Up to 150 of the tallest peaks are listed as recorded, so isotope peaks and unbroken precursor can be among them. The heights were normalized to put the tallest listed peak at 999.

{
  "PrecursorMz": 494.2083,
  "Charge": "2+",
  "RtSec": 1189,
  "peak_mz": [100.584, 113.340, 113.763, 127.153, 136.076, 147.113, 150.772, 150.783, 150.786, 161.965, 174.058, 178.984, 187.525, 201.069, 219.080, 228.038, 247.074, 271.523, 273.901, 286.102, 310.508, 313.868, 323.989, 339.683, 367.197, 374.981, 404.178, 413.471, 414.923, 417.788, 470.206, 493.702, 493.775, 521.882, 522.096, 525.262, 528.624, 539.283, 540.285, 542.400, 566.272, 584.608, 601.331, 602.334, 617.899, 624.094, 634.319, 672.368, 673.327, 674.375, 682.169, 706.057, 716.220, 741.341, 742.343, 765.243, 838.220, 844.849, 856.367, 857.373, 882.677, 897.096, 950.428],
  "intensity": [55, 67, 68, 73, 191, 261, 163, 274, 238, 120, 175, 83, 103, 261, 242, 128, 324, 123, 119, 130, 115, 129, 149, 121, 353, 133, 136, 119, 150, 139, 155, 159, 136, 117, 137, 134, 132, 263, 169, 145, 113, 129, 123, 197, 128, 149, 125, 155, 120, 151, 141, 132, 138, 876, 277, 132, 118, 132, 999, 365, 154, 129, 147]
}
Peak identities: 136.076 Imm-Y, 147.113 y1, 219.080 a2, 247.074 b2, 367.197 y3, 539.283 y5, 540.285 y5 13C, 741.341 y7, 742.343 y7 13C, 856.367 y8, 857.373 y8 13C
Candidates, best first:
- MDSDTAGYK - 0.99
Modified residues: none | Elemental formula: C40H62N10O17S | Matched intensity: 38% | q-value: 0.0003 | Measured neutral mass: 986.402 Da

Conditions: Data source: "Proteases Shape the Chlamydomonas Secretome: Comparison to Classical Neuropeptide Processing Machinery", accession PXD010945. This sample is of Chlamydomonas reinhardtii origin. The sample: material: soluble secretome of mating gametes; extract: SDS-PAGE gel slice, tryptic digest. Digestion enzyme: trypsin. Spectrometer: Orbitrap Fusion.